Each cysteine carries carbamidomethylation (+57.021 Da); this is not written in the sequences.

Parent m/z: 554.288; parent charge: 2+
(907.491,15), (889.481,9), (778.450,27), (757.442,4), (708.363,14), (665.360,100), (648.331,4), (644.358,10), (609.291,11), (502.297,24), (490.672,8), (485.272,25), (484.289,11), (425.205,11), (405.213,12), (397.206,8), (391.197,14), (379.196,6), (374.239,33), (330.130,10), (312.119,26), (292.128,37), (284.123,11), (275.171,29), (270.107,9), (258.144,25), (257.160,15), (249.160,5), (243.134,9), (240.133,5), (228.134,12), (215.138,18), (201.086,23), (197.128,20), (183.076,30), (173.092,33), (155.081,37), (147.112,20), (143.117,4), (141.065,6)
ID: EAEIYQVQK - secure, 99%
Modified residues: none
Calculated mass: 1106.5608 Da
Explained intensity: 78%
Source protein: LysM domain-containing protein (B9G79_06905, A0A1Z3N772)
Residues: 145-153
Precursor neutral mass: 1106.561 Da
Stretches of unproven order: E1-A2
Annotated peaks:
665.360 → y5
292.128 → int YQ
173.092 → a2
374.239 → y3
183.076 → b2-H2O
275.171 → y2
778.450 → y6
312.119 → b3-H2O
258.144 → y2-NH3
485.272 → y4-NH3
502.297 → y4
201.086 → b2
147.112 → y1
215.138 → int EI-CO
257.160 → y2-H2O
907.491 → y7
391.197 → int YQV
405.213 → int IYQ
228.134 → int QV
484.289 → y4-H2O
425.205 → b4-H2O
330.130 → b3
889.481 → y7-H2O
243.134 → int EI
648.331 → y5-NH3

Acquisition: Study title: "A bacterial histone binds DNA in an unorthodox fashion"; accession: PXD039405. The proteins underwent trypsin digestion. Fragment ions were generated by HCD.